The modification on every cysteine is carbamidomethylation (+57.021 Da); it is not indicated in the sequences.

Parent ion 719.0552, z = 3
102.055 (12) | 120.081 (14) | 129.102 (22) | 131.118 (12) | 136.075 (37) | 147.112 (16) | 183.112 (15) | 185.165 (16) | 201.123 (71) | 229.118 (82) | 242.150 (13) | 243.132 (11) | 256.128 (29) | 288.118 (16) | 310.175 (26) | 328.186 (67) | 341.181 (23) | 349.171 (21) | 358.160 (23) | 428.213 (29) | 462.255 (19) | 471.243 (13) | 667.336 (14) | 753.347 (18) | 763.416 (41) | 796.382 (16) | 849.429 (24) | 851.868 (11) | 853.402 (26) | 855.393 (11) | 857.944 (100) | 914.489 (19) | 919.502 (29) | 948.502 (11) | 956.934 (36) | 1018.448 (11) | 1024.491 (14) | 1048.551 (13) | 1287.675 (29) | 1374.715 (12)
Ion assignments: y1+ 147.112; y3+ 349.171; y4+ 462.255; y7+ 763.416; y9+ 919.502; y10+ 1048.551; y13+ 1287.675; y14+ 1374.715; y17++ 857.944; y18++ 914.489; b2+ 229.118; b3+ 328.186; y1-H2O+ 129.102; y17-NH3++ 849.429; b3-H2O+ 310.175; b9-NH3+ 948.502; a1+ 102.055; a2+ 201.123; internal SPA 256.128; internal PDK 341.181; internal PDKS 428.213
Proposed peptide: EVVIPDKSPAAEGVSTIISDK (firm)
Modifications: none
Elemental formula: C94H159N23O34
Precursor mass error: +0.8 ppm
Explained intensity: 68%
From protein: C2H2-type domain-containing protein (AXG93_2294s1380, A0A176WEI8)
Location: 793-813
Organism: Marchantia polymorpha
Observed mass: 2154.144 Da
Residues the ladder does not order: E1-V2, P5-K7, P9-A11, G13-V14, S15-I17, S19-D20

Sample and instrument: The analysed material came from Marchantia polymorpha. Conditions of this sample: run type: fraction series; material: thallus with rhizoids; pooled conditions: Tak-1, Tak-2, Mpfer-1, Mpmri-1; extract: strong cation exchange fractionation; fraction: SCX fraction 5. The enzyme used for digestion was trypsin. How were the spectra acquired? On Q Exactive Plus, using HCD.